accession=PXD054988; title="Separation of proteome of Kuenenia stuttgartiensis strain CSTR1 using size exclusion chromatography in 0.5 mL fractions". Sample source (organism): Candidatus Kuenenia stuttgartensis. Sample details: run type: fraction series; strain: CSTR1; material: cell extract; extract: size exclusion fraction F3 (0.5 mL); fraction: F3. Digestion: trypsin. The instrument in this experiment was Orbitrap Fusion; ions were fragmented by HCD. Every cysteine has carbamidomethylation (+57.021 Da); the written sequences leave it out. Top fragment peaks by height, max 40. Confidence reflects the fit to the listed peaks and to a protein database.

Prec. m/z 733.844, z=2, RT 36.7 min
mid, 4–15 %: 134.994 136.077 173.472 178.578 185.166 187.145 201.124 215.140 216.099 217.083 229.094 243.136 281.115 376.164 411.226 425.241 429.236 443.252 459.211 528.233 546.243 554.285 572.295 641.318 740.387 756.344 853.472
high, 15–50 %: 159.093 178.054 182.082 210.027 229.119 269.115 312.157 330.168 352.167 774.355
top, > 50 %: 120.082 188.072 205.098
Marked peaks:
* 205.10 = y1 +W
* 352.17 = y2 +F
* 229.12 = b2 +LD
* 330.17 = b3 +T
* 443.25 = b4 +L
* 572.30 = b5 +E
* 774.36 = b7 +SD
* 312.16 = b3-H2O
* 425.24 = b4-H2O
* 554.29 = b5-H2O
* 641.32 = b6-H2O
* 756.34 = b7-H2O
* 201.12 = a2
* 187.15 = int(TL-CO)
* 215.14 = int(TL)
* 217.08 = int(DT)
* 229.09 = int(NN)
* 243.14 = int(LE)
* 376.16 = int(NNF)
* 459.21 = int(DTLE)
* 120.08 = imm F
* 159.09 = imm W
Assignment: LDTLESDINNFW (prob. 99%)
Elemental formula: C66H95N15O23
Monoisotopic mass: 1465.6725 Da
Explained intensity: 54%
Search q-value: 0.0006
Protein's organism: Kuenenia stuttgartiensis